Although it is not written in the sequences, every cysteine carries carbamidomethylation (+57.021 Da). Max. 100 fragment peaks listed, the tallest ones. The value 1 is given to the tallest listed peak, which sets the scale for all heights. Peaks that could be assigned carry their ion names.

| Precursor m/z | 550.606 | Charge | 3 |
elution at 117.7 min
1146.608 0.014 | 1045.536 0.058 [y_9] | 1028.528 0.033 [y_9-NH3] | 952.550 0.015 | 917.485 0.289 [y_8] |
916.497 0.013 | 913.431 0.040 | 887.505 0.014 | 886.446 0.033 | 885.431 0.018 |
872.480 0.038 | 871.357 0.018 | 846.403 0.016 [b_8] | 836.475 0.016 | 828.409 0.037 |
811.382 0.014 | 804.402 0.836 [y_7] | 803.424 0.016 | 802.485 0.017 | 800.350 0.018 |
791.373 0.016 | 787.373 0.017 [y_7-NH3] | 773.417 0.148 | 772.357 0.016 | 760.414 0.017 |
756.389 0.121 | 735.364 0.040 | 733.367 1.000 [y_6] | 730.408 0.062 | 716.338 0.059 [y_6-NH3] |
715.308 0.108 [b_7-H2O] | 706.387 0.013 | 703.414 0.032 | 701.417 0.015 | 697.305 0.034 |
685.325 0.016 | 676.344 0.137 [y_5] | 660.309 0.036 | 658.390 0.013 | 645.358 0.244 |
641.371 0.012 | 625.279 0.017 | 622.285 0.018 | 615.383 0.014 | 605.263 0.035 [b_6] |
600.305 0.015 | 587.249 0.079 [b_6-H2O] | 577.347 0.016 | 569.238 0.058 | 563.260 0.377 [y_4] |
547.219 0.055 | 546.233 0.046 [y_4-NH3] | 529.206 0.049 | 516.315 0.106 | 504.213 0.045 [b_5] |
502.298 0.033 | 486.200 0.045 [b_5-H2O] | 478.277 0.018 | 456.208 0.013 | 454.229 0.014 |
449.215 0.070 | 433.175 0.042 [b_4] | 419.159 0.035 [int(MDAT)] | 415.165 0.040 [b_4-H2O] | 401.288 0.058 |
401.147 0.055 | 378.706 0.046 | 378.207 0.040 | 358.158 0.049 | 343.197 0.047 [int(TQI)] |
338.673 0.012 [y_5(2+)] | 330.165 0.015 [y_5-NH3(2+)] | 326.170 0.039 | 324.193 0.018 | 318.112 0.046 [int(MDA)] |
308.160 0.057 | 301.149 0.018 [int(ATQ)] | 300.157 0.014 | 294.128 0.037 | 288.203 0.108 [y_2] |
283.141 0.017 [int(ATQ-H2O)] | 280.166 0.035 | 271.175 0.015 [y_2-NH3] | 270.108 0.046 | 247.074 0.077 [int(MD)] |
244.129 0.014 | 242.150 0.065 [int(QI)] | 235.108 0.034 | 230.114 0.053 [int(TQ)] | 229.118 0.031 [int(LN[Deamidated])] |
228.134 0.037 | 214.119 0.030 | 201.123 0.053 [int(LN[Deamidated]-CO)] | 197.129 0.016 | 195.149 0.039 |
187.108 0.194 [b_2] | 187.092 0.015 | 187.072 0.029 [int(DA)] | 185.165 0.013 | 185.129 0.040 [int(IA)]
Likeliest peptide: SVMDATQIAGLN[Deamidated]CLR
How sure: 0.99
Formula: C67H116N20O24S2; From protein: Heat shock 70 kDa protein 4 (HSPA4, P34932); Protein positions: 155-169; Protein's organism: Homo sapiens; Precursor neutral mass: 1648.796 Da

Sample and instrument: Biological source: Homo sapiens. Sample conditions: run type: fraction series; material: cell lysate tryptic digest; method: 2D SCX-RP UHPLC-MS/MS, long gradients; fraction: SCX 10 mM salt step. The proteins were cleaved with trypsin. Fragmentation = HCD.